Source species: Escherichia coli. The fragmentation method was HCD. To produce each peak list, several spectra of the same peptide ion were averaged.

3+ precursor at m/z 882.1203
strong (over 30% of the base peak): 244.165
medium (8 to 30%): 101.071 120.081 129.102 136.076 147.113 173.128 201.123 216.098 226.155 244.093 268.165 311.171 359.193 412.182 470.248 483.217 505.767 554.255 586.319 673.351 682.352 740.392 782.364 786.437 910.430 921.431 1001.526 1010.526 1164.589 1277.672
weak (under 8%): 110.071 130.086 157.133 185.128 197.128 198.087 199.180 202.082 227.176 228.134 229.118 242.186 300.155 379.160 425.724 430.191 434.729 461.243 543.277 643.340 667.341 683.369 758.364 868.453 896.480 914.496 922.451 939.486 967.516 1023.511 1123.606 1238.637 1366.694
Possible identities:
1) ATLKPE[Carboxy]GQAALDQLYSQLSNLDPK (confidence 90%)
Formula: C115H186N30O41 | Calculated monoisotopic mass: 2643.3392 Da | Explained intensity: 63% | Backbone bonds with an ion: 10 of 23 | Protein match: Outer membrane protein A (ompA, P0A910) | Position in protein: 228-251
Fragment ions:
- y1+ +K, 147.113
- y2+ +P, 244.165
- y3+ +D, 359.193
- y5+ +NL, 586.319
- y6+ +S, 673.351
- y7+ +L, 786.437
- y8+ +Q, 914.496
- y9+ +S, 1001.526
- y10+ +Y, 1164.589
- y11+ +L, 1277.672
- y1-H2O+, 129.102
- y1-NH3+, 130.086
- y2-H2O+, 226.155
- y8-H2O+, 896.480
- b3-H2O+, 268.165
- int(AL-CO), 157.133
- int(LS-CO), 173.128
- int(AL), 185.128
- int(SQ-H2O), 198.087
- int(LS), 201.123
- int(SN), 202.082
- int(SQ), 216.098
- int(NL), 228.134
- int(LD), 229.118
- int(LK), 242.186
- int(DQ), 244.093
- int(ALD), 300.155
- int(YSQ), 379.160
- int(SNLD), 430.191
- immonium Q, 101.071
- immonium Y, 136.076